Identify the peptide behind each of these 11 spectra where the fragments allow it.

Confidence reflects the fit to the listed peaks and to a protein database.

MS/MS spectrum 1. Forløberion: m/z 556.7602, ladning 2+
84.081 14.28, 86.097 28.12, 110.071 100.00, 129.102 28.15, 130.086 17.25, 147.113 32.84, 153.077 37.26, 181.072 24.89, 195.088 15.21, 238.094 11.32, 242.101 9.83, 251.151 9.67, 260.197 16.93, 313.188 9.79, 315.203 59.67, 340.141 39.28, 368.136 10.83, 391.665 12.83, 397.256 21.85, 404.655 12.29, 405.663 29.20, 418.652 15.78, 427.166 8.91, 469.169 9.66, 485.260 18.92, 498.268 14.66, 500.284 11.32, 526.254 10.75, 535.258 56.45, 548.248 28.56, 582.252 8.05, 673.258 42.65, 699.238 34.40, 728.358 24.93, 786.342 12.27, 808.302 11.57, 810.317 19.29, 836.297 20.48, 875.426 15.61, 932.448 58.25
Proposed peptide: [Acetyl]-HGFSEDHIK as its M+1 isotope
Confidence: highly likely, 90%
Peak labels: 84.081 -> K-17 immonium | 86.097 -> L/I immonium | 110.071 -> H immonium | 129.102 -> y1-18 | 130.086 -> y1-17 | 147.113 -> y1 | 260.197 -> y2 | 397.256 -> y3 | 469.169 -> int SEDH | 728.358 -> y6 | 875.426 -> y7 | 932.448 -> y8

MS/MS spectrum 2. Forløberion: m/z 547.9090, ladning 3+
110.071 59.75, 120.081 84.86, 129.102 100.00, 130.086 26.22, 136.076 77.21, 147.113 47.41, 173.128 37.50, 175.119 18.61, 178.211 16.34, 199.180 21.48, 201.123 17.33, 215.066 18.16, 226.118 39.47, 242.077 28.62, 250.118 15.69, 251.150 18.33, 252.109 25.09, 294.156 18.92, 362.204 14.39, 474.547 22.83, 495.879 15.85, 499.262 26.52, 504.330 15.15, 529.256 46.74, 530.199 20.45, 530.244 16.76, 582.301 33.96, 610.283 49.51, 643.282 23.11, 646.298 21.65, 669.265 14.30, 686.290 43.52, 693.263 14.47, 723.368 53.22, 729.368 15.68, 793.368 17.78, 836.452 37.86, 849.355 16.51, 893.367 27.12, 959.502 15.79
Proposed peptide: [Acetyl]-LHN[Deamidated]YDYFM[Oxidation]HNTK
Confidence: highly likely, 90%
Could also be: [Acetyl]-LHNYDYFM[Oxidation]HNTK as its M+1 isotope (less likely, 10%)
A deamidated peptide is hard to tell from a heavier isotope of the unmodified one.
Peak labels (first sequence): 110.071 -> H immonium | 120.081 -> F immonium | 129.102 -> y1-18 | 130.086 -> y1-17 | 136.076 -> Y immonium | 147.113 -> y1 | 362.204 -> y3 | 499.262 -> y4 | 582.301 -> y5-64 | 646.298 -> y5 | 729.368 -> y6-64 | 793.368 -> y6

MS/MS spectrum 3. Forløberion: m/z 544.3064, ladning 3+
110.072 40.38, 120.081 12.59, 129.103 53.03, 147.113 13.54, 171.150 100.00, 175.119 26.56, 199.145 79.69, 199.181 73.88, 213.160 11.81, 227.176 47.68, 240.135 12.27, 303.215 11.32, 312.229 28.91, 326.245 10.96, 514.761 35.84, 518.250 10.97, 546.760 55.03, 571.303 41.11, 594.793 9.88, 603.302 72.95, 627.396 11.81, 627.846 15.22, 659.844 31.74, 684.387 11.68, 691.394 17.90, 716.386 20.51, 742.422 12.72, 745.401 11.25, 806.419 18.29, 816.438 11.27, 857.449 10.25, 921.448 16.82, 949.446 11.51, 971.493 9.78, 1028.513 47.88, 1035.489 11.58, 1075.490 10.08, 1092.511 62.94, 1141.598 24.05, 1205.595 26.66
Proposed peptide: VVILLGNDDQM[Oxidation]IKR as its M+1 isotope
Confidence: almost certain, 99%
Peak labels: 171.150 -> a2 | 175.119 -> y1 | 199.145 -> b2 | 199.181 -> int IL-28 | 213.160 -> int VI | 227.176 -> int IL | 303.215 -> y2 | 312.229 -> b3 | 326.245 -> int VIL | 514.761 -> y9-64(2+) | 518.250 -> y8(2+) | 546.760 -> y9(2+) | 571.303 -> y10-64(2+) | 594.793 -> y10-17(2+) | 603.302 -> y10(2+) | 627.396 -> y5-64 | 627.846 -> y11-64(2+) | 659.844 -> y11(2+) | 684.387 -> y12-64(2+) | 691.394 -> y5 | 716.386 -> y12(2+) | 742.422 -> y6-64 | 806.419 -> y6 | 857.449 -> y7-64 | 921.448 -> y7 | 971.493 -> y8-64 | 1028.513 -> y9-64 | 1035.489 -> y8 | 1075.490 -> y9-17 | 1092.511 -> y9 | 1141.598 -> y10-64 | 1205.595 -> y10

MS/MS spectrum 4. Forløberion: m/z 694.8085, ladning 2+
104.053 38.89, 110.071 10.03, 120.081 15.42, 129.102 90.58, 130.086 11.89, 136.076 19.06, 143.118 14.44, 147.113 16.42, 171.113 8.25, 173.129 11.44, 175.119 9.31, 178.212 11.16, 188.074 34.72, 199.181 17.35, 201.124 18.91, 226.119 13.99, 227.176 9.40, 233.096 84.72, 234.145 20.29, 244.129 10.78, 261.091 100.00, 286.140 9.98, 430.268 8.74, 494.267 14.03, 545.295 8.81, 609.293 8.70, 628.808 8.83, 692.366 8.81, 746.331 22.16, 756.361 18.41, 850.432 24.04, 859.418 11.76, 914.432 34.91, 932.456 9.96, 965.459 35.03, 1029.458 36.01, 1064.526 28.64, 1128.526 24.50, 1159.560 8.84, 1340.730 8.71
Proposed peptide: MEVDGTFDM[Oxidation]ISK
Confidence: almost certain, 99%
Peak labels: 104.053 -> M immonium | 120.081 -> F immonium | 129.102 -> y1-18 | 130.086 -> y1-17 | 147.113 -> y1 | 173.129 -> int IS-28 | 201.124 -> int IS | 233.096 -> a2 | 234.145 -> y2 | 261.091 -> b2 | 430.268 -> y4-64 | 494.267 -> y4 | 545.295 -> y5-64 | 609.293 -> y5 | 692.366 -> y6-64 | 756.361 -> y6 | 850.432 -> y8-64 | 914.432 -> y8 | 965.459 -> y9-64 | 1029.458 -> y9 | 1064.526 -> y10-64 | 1128.526 -> y10

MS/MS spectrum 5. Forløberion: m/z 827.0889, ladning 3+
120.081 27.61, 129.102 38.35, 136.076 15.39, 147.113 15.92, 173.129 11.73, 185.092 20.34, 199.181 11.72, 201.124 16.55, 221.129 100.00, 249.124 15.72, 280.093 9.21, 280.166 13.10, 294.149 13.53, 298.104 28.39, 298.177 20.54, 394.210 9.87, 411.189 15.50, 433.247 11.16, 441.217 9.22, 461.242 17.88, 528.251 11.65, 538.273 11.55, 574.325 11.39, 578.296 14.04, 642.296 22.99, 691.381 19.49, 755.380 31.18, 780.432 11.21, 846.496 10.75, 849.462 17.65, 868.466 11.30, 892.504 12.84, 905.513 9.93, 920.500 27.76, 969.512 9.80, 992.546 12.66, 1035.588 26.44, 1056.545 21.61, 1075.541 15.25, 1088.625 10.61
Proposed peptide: TFPSIYIKEEDVSTIINSFM[Oxidation]K as its M+1 isotope
Confidence: almost certain, 99%
Peak labels: 120.081 -> F immonium | 129.102 -> y1-18 | 136.076 -> Y immonium | 147.113 -> y1 | 173.129 -> int SI-28 | 185.092 -> int PS | 201.124 -> int SI | 221.129 -> a2 | 249.124 -> b2 | 280.166 -> int PSI-18 | 294.149 -> y2 | 298.177 -> int PSI | 441.217 -> y3 | 461.242 -> int PSIY | 528.251 -> y4 | 574.325 -> int PSIYI | 578.296 -> y5-64 | 642.296 -> y5 | 691.381 -> y6-64 | 755.380 -> y6 | 868.466 -> y7 | 905.513 -> y8-64 | 969.512 -> y8 | 992.546 -> y9-64 | 1056.545 -> y9

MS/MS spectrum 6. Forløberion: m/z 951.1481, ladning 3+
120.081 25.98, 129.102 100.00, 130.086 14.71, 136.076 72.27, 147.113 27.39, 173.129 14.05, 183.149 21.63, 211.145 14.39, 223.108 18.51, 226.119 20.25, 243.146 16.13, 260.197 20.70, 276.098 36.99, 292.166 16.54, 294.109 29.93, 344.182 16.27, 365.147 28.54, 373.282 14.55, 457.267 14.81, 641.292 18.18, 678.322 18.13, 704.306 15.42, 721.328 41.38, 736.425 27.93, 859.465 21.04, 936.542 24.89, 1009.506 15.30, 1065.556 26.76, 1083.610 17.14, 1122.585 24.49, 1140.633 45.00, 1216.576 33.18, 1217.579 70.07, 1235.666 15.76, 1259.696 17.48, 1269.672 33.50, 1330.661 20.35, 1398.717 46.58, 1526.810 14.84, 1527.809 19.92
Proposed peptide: [Acetyl]-SYANKNPITEYKEEGFSIFSELIK as its M+2 isotope
Confidence: about even, 60%
Could also be: [Acetyl]-SYAN[Deamidated]KNPITEYKEEGFSIFSELIK as its M+1 isotope (less likely, 30%); [Acetyl]-SYANKN[Deamidated]PITEYKEEGFSIFSELIK as its M+1 isotope (less likely, 5%)
A deamidated peptide is hard to tell from a heavier isotope of the unmodified one.
Peak labels (first sequence): 120.081 -> F immonium | 129.102 -> y1-18 | 130.086 -> y1-17 | 136.076 -> Y immonium | 147.113 -> y1 | 183.149 -> int PI-28 | 211.145 -> int PI | 243.146 -> int NK | 260.197 -> y2 | 292.166 -> int YK | 344.182 -> int ITE | 373.282 -> y3 | 736.425 -> y6 | 936.542 -> y8 | 1065.556 -> y18(2+) | 1083.610 -> y9 | 1122.585 -> y19(2+) | 1140.633 -> y10 | 1269.672 -> y11 | 1398.717 -> y12 | 1526.810 -> y13 | 1527.809 -> y13+i

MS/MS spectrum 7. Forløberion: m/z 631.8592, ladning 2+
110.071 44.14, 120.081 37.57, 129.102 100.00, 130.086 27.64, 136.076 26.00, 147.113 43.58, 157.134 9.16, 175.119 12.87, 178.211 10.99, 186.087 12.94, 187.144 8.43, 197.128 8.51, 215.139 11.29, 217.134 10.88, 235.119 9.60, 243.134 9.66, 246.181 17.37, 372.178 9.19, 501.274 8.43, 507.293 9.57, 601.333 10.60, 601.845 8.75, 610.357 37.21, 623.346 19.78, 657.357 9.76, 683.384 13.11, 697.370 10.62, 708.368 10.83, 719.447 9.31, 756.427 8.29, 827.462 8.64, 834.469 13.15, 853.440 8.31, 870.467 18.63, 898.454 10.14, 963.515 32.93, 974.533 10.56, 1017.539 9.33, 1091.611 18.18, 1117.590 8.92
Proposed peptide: not identified

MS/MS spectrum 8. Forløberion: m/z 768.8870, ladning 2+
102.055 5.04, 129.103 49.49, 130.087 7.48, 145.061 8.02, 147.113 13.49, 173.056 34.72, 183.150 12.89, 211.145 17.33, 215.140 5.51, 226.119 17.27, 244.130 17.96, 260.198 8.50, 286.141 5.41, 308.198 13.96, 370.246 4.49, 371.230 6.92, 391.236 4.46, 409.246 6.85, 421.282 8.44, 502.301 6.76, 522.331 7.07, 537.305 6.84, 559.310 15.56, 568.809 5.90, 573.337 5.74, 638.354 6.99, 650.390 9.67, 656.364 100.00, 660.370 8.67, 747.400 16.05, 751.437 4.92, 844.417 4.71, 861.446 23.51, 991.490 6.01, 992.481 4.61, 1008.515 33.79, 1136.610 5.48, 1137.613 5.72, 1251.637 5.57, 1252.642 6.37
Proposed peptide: [Acetyl]-ELDKFNSSANQLK as its M+1 isotope
Confidence: almost certain, 99%
Peak labels: 102.055 -> E immonium | 129.103 -> y1-18 | 130.087 -> y1-17 | 147.113 -> y1 | 260.198 -> y2 | 370.246 -> y3-18 | 371.230 -> y3-17 | 502.301 -> y4 | 568.809 -> y10(2+) | 573.337 -> y5 | 660.370 -> y6 | 747.400 -> y7 | 844.417 -> y8-17 | 861.446 -> y8 | 991.490 -> y9-17 | 992.481 -> y9-17+i | 1008.515 -> y9 | 1136.610 -> y10 | 1137.613 -> y10+i | 1251.637 -> y11 | 1252.642 -> y11+i

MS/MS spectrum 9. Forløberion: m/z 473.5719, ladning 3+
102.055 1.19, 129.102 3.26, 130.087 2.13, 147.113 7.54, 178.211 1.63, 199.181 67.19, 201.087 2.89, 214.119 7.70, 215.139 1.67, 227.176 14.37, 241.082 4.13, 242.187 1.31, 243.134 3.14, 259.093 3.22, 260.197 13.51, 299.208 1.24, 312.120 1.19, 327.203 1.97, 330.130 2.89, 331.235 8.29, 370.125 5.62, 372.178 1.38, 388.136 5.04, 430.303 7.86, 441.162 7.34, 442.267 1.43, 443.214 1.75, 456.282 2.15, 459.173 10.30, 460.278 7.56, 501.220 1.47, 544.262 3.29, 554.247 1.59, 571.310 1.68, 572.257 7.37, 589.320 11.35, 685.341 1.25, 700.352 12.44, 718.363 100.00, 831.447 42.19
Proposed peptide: unassigned

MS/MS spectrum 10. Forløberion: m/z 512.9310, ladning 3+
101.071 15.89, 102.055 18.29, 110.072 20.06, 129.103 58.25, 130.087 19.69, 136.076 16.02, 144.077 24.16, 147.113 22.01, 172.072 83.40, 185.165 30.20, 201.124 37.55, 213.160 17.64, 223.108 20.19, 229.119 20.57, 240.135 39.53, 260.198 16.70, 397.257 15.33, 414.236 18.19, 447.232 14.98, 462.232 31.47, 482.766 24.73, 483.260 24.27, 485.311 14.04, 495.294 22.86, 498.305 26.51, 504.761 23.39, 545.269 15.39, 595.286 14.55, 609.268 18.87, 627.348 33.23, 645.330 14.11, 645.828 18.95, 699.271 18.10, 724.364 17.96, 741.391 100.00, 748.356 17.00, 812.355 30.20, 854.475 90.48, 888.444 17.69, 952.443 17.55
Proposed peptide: unassigned

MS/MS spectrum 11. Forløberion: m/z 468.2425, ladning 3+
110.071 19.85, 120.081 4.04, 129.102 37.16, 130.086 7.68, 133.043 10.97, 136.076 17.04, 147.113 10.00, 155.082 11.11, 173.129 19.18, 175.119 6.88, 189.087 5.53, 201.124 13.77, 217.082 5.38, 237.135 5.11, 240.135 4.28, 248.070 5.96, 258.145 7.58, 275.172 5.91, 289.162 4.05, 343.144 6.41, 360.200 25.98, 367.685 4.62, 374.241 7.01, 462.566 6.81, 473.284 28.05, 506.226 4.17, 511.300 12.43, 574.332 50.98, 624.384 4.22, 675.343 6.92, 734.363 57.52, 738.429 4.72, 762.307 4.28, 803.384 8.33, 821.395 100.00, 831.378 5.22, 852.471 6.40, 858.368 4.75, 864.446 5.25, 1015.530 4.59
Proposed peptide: not identified

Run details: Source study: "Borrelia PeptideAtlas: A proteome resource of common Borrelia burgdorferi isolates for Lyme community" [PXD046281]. The sample comes from Borreliella burgdorferi. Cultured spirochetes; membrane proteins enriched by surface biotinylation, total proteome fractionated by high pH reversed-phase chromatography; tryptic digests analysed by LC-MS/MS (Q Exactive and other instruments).